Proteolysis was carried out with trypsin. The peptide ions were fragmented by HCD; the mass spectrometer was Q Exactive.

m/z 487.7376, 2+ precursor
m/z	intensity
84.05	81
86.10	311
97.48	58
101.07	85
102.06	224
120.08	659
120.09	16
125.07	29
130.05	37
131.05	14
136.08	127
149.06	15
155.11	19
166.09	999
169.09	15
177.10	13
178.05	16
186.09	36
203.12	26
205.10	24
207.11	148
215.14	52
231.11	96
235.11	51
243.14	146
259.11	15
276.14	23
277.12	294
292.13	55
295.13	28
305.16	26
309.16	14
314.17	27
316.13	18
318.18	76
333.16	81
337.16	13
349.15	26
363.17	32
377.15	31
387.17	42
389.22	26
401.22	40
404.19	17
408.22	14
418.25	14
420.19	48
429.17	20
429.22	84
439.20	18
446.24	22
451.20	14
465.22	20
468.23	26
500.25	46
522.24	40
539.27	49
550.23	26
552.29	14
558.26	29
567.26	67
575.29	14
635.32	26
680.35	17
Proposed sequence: AYQGFLEF - 0.98
Formula: C48H63N9O13; Explained intensity: 79%; Backbone bonds with an ion: 6 of 7; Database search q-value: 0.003; Precursor neutral mass: 973.461 Da; Residues whose order the peaks leave open: A1-Y2
Labelled peaks: Imm-E-H2O = 84.05, Imm-L/I = 86.10, Imm-Q = 101.07, Imm-E = 102.06, Imm-F = 120.08, Imm-Y = 136.08, y1 = 166.09, int. GF-CO = 177.10, int. QG = 186.09, int. GF = 205.10, a2 = 207.11, int. LE-CO = 215.14, b2 = 235.11, int. LE = 243.14, y2-H2O = 277.12, int. YQ = 292.13, y2 = 295.13, int. GFL = 318.18, int. QGF = 333.16, int. YQG = 349.15, b3 = 363.17, y3 = 408.22, b4 = 420.19, int. QGFL = 446.24, a5 = 539.27, b5-NH3 = 550.23, b5 = 567.26, b6 = 680.35